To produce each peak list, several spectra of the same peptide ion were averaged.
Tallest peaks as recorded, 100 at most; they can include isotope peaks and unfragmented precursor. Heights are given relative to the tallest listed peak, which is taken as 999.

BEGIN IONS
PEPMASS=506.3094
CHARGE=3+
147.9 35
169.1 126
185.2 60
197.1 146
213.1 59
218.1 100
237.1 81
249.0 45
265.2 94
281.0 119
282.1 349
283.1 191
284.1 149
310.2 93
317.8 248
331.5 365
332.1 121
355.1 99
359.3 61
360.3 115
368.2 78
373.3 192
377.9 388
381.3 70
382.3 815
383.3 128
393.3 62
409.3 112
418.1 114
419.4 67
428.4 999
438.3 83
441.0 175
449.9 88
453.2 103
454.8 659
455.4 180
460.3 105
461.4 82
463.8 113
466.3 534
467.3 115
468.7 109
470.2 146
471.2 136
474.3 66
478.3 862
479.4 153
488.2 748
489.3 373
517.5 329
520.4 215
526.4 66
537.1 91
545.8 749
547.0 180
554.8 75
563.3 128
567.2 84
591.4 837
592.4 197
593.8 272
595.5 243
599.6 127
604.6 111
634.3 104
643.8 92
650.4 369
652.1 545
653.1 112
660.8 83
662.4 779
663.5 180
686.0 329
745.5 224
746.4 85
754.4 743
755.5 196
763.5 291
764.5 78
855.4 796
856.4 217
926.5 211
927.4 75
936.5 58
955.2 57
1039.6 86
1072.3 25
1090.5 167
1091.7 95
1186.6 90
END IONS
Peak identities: 218.1: y(2) +AK, 478.3: y(4) +FI, 591.4: y(5) +L, 754.4: y(6) +Y, 377.9: y(6)^2, 855.4: y(7) +T, 428.4: y(7)^2, 526.4: y(9)^2 +PV, 554.8: y(10)^2 +G, 604.6: y(11)^2 +V, 660.8: y(12)^2 +L, 197.1: b(2) +PV, 310.2: b(3) +L, 409.3: b(4) +V, 466.3: b(5) +G, 563.3: b(6) +P, 662.4: b(7) +V, 331.5: b(7)^2, 763.5: b(8) +T, 382.3: b(8)^2, 926.5: b(9) +Y, 463.8: b(9)^2, 1039.6: b(10) +L, 520.4: b(10)^2, 1186.6: b(11) +F, 593.8: b(11)^2, 650.4: b(12)^2 +I, 686.0: b(13)^2 +A, 460.3: y(4)-18, 419.4: y(7)-18^2, 936.5: y(8)-18, 745.5: b(8)-18, 373.3: b(8)-18^2, 454.8: b(9)-18^2, 169.1: a(2), 381.3: a(4), 438.3: a(5), 282.1: a(3) or b(6)^2, 467.3: b(5) 13C, 479.4: y(4) 13C, 592.4: y(5) 13C, 663.5: b(7) 13C, 746.4: b(8)-18 13C, 755.5: y(6) 13C, 764.5: b(8) 13C, 856.4: y(7) 13C, 927.4: b(9) 13C
Possible identities: {"PVLVGPVTYLFIAK": "99%"}
Theoretical neutral mass: 1515.9065 Da
Protein: Probable 5-methyltetrahydropteroyltriglutamate--homocysteine methyltransferase (met26, Q9UT19)
Organism: Schizosaccharomyces pombe
Order not fixed by the main ion series: P1-V2

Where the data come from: Sampled organism(s): Schizosaccharomyces pombe. Peptide fragmentation: CID. MS2 resolution: low (0.5 m/z tolerance).